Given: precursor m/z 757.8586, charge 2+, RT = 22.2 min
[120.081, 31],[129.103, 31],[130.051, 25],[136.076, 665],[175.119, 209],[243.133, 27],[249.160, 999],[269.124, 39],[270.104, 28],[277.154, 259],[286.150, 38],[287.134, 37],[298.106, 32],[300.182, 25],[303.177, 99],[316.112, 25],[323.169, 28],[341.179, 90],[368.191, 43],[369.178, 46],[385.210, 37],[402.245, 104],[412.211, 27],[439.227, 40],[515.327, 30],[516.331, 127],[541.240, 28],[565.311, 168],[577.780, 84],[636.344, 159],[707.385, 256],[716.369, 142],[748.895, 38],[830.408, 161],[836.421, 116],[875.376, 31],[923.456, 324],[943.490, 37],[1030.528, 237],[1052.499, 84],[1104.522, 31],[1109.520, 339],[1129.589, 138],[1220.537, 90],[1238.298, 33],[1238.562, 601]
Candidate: YIEGESEAAYVQR - firm, 99%
Elemental formula: C66H99N17O24
Monoisotopic mass: 1513.7049 Da
Intensity explained: 72%
Bond coverage: 11 of 12
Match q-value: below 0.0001
From protein: SGNH/GDSL hydrolase family protein (MXAN_0133, Q1DG08)
Order taken from the database: Y1-I2
Annotation: {"175.12": "y1+", "303.18": "y2+", "402.25": "y3+", "565.31": "y4+", "636.34": "y5+", "707.39": "y6+", "836.42": "y7+", "923.46": "y8+", "1052.50": "y9+", "1109.52": "y10+", "1238.56": "y11+", "277.15": "b2+", "286.15": "y2-NH3+", "249.16": "a2+", "243.13": "internal IE", "316.11": "internal EGE", "136.08": "Imm-Y"}
Probable co-eluting peptide: QGTVVSINPSTGAQR (2+, m/z 757.90): b3+ 287.13, y7+ 716.37, y8+ 830.41, y9+ 943.49, y10+ 1030.53, y11+ 1129.59

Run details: Sample origin: Myxococcus xanthus DK 1622. Sample details: strain: DK1622 derivative. The protease here was trypsin. Data were collected on Q Exactive.